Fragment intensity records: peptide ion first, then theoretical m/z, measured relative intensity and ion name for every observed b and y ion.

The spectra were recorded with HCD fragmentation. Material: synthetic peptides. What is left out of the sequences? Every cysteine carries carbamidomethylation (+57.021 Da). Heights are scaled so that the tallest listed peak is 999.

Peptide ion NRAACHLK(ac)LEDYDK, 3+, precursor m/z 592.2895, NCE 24
147.113 190 y1
262.140 50 y2
355.661 340 b6++
412.203 230 b7++
425.203 320 y3
497.256 430 b8++
533.277 180 y8++
553.798 160 b9++
618.319 190 b10++
669.273 70 y5
675.833 999 b11++
710.315 260 b6
752.859 60 y12++
757.364 190 b12++
782.357 170 y6
814.878 549 b13++
823.399 60 b7
952.462 300 y7
1065.546 150 y8

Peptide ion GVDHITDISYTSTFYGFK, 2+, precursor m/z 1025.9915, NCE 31
147.113 150 y1
157.097 30 b2
272.124 50 b3
294.181 150 y2
351.203 330 y3
409.183 999 b4
514.266 400 y4
522.267 629 b5
551.264 30 b10++
623.315 120 b6
661.334 230 y5
738.342 340 b7
762.382 140 y6
849.414 190 y7
851.426 250 b8
890.433 100 y15++
938.458 90 b9
950.462 190 y8
1101.521 60 b10
1113.525 140 y9
1200.557 390 y10
1202.569 40 b11
1313.641 190 y11
1428.668 160 y12
1529.716 539 y13
1537.717 30 b14
1642.800 120 y14

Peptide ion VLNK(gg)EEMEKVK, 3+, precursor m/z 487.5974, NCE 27
147.113 140 y1
213.160 140 b2
246.181 30 y2
317.683 20 y5++
327.203 10 b3
374.276 40 y3
382.205 20 y6++
446.726 20 y7++
567.795 180 y8++
569.341 10 b4
608.306 20 b9++
624.816 999 y9++
634.359 110 y5
657.840 10 b10++
681.358 649 y10++
698.383 20 b5
763.402 70 y6
827.426 30 b6
892.444 90 y7
1215.604 10 b9